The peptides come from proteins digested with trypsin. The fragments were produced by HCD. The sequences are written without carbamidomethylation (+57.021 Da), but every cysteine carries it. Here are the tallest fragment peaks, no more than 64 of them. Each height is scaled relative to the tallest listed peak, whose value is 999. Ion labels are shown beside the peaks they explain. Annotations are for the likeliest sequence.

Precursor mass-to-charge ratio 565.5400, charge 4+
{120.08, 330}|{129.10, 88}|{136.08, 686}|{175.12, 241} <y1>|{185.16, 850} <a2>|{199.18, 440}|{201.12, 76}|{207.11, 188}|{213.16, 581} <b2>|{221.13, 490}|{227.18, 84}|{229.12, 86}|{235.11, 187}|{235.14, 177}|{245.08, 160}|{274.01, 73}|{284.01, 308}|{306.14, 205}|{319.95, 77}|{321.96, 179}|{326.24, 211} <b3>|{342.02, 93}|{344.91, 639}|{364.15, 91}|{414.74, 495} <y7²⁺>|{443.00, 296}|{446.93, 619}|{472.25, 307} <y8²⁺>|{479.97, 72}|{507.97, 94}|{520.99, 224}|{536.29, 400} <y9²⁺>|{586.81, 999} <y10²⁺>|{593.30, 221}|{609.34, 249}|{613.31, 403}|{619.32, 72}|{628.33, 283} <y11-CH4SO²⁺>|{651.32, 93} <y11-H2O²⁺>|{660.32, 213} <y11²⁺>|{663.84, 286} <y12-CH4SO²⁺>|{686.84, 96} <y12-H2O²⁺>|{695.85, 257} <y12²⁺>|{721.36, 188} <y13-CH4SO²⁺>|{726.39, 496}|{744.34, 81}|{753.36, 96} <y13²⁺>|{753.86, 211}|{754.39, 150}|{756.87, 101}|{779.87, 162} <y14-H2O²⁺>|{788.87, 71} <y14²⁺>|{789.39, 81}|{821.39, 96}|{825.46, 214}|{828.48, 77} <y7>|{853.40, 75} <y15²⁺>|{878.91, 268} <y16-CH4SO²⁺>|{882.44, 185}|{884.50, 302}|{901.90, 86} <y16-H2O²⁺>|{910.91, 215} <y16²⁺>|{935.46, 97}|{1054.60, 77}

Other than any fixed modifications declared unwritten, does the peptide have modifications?
Yep: oxidation on M10.

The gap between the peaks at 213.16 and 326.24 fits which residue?
For a gap of 113.08, the match is leucine or isoleucine (L/I), with residue mass 113.08.

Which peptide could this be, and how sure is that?
LVILDEADAM(ox)TQDAQNALRR
Certainty: 0.99

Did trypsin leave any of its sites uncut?
1 in total, after R19.

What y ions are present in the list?
y1, y7, y8, y9, y10, y11, y12, y13, y14, y15 and y16.

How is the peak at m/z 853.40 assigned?
mz=853.40; ion=y15²⁺; description=the last 15 residues (EADAMTQDAQNALRR), charge 2+

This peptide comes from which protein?
Replication factor C subunit 5 (RFC5, P40937), residues 121 to 140.